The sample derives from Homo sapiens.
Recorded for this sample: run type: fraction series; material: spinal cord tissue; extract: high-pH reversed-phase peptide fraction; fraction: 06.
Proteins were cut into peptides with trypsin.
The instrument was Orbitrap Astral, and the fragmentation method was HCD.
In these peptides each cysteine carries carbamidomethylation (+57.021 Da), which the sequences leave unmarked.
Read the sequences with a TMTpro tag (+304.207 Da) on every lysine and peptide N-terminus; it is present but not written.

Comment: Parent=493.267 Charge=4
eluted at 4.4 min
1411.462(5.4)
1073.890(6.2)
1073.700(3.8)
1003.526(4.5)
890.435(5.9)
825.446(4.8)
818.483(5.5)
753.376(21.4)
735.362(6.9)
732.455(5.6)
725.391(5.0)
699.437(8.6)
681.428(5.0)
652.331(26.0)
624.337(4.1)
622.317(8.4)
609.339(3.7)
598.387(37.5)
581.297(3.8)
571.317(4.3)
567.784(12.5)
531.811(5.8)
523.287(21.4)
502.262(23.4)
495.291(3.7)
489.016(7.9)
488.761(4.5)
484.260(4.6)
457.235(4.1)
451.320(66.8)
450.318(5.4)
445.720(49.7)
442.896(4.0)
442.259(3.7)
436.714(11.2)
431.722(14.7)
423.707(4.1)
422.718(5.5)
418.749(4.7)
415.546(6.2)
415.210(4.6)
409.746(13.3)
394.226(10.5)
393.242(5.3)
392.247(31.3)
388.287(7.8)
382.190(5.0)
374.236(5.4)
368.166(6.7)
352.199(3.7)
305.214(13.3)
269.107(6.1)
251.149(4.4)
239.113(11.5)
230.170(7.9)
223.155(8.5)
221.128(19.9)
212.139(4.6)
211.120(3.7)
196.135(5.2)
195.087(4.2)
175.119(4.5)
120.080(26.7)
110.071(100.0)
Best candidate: SMETHIMHTFK (confidence 99%)
Mods: only the fixed ones
Calculated monoisotopic mass: 1969.0411 Da
Share of listed intensity explained: 75%
Fragment ions: 110.071: H immonium | 120.080: F immonium | 211.120: int TH-CO | 223.155: int HI-CO | 239.113: int TH | 251.149: int HI | 269.107: int MH | 305.214: tag ion | 352.199: int THI | 382.190: int HIM | 392.247: b1 | 409.746: y4-H2O++ | 418.749: y4++ | 436.714: b5-H2O++ | 445.720: b5++ | 451.320: y1 | 488.761: precursor-H2O++++ | 489.016: precursor-NH3++++ | 495.291: a2 | 502.262: b6++ | 523.287: b2 | 531.811: y6-H2O++ | 567.784: b7++ | 598.387: y2 | 609.339: y7++ | 624.337: a3 | 652.331: b3 | 681.428: y3-H2O | 699.437: y3 | 735.362: b4-H2O | 753.376: b4 | 818.483: y4-H2O | 890.435: b5 | 1003.526: b6